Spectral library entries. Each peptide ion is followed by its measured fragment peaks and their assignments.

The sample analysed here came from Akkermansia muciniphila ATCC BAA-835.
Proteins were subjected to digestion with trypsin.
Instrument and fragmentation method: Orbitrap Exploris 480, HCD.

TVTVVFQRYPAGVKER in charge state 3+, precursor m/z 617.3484
(825.460, 999) = y_14²⁺
(173.128, 680) = a_2
(725.402, 436) = y_12²⁺
(675.868, 261) = y_11²⁺
(201.123, 235) = b_2
(775.437, 212) = b_7
(774.937, 201) = y_13²⁺
(129.102, 127)
(756.438, 87) = y_7
(175.119, 82) = y_1
(284.161, 71) = b_3-H2O
(602.333, 69) = y_10²⁺
(302.171, 66) = b_3
(383.229, 64) = b_4-H2O
(816.949, 60) = y_14-NH3²⁺
(755.471, 57)
(802.862, 56)
(716.853, 46)
(101.071, 42) = Imm-Q
(876.391, 38)
(919.497, 35) = y_8
(120.081, 33) = Imm-F
(584.602, 33)
(717.371, 31)
(588.346, 29) = y_5
(733.063, 28)
(611.348, 28) = prec-H2O³⁺
(675.328, 27)
(538.304, 25) = y_9²⁺
(219.150, 24)
(825.809, 23)
(803.958, 22)
(667.356, 22) = y_11-NH3²⁺
(401.241, 21) = b_4
(825.610, 21)
(874.997, 21) = y_15²⁺
(110.071, 20)
(599.332, 20)
(355.232, 20)
(141.102, 19) = PA-CO internal
(562.244, 19)
(659.381, 19) = y_6
(128.107, 19)
(115.087, 19)
(731.416, 17)
(143.082, 17)
(816.453, 17) = y_14-H2O²⁺
(600.316, 17)
(378.720, 16) = y_7²⁺
(169.097, 16) = PA internal
(766.422, 16) = y_13-NH3²⁺
(1475.814, 16)
(830.454, 16)
(483.935, 15)
(136.076, 14) = Imm-Y
(478.228, 14)
(550.977, 14)
(304.162, 12) = y_2
(1004.486, 12)
(531.307, 12) = VFQR internal
(894.481, 12)
(300.192, 12) = VTV internal
(855.014, 12)
(200.140, 12)
Certainty: very strong, 99%